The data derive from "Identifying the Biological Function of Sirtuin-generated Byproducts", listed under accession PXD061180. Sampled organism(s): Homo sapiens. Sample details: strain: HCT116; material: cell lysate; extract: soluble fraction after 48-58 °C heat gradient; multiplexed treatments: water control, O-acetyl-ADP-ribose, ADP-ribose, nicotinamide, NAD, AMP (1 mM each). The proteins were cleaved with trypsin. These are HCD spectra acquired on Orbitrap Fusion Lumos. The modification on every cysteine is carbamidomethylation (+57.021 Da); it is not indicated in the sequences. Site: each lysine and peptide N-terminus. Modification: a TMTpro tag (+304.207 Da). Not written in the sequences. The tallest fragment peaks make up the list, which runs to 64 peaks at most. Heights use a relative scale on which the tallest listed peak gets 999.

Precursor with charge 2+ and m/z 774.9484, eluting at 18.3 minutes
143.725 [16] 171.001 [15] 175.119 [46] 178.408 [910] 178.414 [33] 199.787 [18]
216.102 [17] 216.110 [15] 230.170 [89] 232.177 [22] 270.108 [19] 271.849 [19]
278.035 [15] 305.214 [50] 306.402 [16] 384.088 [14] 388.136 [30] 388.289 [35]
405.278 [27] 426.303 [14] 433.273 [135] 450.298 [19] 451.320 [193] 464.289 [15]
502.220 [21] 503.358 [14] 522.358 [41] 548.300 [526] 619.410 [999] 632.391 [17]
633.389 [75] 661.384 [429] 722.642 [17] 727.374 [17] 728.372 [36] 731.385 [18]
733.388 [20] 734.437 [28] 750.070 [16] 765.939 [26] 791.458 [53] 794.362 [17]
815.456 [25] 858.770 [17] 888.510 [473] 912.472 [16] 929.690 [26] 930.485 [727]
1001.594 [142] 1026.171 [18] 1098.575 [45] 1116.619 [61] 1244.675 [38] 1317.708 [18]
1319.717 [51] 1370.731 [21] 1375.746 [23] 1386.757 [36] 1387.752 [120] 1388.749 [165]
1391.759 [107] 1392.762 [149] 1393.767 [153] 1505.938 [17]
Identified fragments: 270.108 int(PGD); 305.214 whole tag; 405.278 a1+; 433.273 b1+; 451.320 y1+; 522.358 y2+; 548.300 b2+; 619.410 y3+; 633.389 a3+; 661.384 b3+; 734.437 y4+; 765.939 prec-H2O++; 791.458 y5+; 815.456 b5+; 888.510 y6+; 912.472 b6-H2O+; 930.485 b6+; 1001.594 y7+; 1098.575 b8+; 1116.619 y8+
Best hit: QDLPGDPAK 0.99
Calculated monoisotopic mass: 1547.8805 Da
Precursor error: +1.2 ppm
Explained intensity: 62%
Bonds covered: 8 of 8
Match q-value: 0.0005
Source protein: Mitochondrial protein C2orf69 (C2orf69, Q8N8R5)
Protein positions: 84-92
Protein's organism: Homo sapiens
Measured neutral mass: 1547.882 Da